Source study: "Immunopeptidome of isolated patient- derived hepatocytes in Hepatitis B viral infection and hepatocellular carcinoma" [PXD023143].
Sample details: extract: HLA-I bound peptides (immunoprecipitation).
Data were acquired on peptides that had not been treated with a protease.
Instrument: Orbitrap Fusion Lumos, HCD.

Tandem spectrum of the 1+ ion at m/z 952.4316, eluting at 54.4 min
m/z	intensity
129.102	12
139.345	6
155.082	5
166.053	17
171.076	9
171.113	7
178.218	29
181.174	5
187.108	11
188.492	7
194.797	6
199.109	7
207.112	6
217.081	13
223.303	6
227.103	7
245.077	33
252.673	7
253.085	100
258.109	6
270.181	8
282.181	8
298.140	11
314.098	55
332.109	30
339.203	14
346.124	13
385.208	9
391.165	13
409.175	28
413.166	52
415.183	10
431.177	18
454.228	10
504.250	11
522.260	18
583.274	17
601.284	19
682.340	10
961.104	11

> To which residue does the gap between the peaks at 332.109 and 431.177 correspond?
That is a gap of 99.068, so it matches valine (V) (residue mass 99.068).

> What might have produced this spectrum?
DESVLGVSM(ox)
Posterior probability: 0.99
Close rivals: none

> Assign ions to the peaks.
166.053 -> y1; 171.113 -> LG internal; 187.108 -> SV internal; 217.081 -> a2; 245.077 -> b2; 253.085 -> y2; 270.181 -> VLG internal; 332.109 -> b3; 391.165 -> y4-18; 409.175 -> y4; 413.166 -> b4-18; 431.177 -> b4; 504.250 -> y5-18; 522.260 -> y5; 583.274 -> b6-18; 601.284 -> b6; 682.340 -> b7-18

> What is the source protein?
Cohesin subunit SA-2 (STAG2, Q8N3U4), residues 1222 to 1230.